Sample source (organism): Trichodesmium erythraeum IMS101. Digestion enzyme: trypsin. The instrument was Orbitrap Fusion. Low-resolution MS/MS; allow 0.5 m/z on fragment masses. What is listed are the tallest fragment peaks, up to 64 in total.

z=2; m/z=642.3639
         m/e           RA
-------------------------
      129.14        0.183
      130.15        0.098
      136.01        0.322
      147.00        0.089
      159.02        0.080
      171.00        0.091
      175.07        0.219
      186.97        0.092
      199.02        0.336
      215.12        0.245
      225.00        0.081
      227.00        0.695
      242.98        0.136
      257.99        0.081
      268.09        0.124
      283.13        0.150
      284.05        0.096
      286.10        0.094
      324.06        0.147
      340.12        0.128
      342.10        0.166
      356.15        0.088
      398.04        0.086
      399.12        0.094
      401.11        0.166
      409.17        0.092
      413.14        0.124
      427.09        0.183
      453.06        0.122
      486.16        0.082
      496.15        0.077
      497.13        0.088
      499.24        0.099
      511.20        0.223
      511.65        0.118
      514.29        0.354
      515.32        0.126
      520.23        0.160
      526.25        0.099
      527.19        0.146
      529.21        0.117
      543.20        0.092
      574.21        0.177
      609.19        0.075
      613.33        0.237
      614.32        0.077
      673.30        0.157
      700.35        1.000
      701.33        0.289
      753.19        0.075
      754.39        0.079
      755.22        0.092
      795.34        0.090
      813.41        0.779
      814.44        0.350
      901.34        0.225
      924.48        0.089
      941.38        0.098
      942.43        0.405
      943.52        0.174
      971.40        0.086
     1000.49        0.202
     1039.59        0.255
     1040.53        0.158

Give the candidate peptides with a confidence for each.
EDPELSVILLR
Estimated confidence: 99%
Not ruled out: n/a

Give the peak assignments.
175.07  y1
227.00  b2-H2O
324.06  b3-H2O
342.10  b3
401.11  y3
453.06  b4-H2O
496.15  y4-H2O
514.29  y4
515.32  y4 M+1
520.23  y9^2
613.33  y5
614.32  y5 M+1
700.35  y6
701.33  y6 M+1
753.19  b7-NH3
813.41  y7
814.44  y7 M+1
924.48  y8-H2O
942.43  y8
943.52  y8 M+1
1039.59  y9
1040.53  y9 M+1

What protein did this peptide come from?
Global nitrogen regulator (ntcA, Q93DR1), residues 114 to 124; number of other genes with the same peptide: 1.

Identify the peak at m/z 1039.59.
m/z 1039.59 is identified as y9, representing the last 9 residues (PELSVILLR), charge 1+.

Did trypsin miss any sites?
Missed sites: 0.

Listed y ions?
y1, y3, y4, y5, y6, y7, y8 and y9.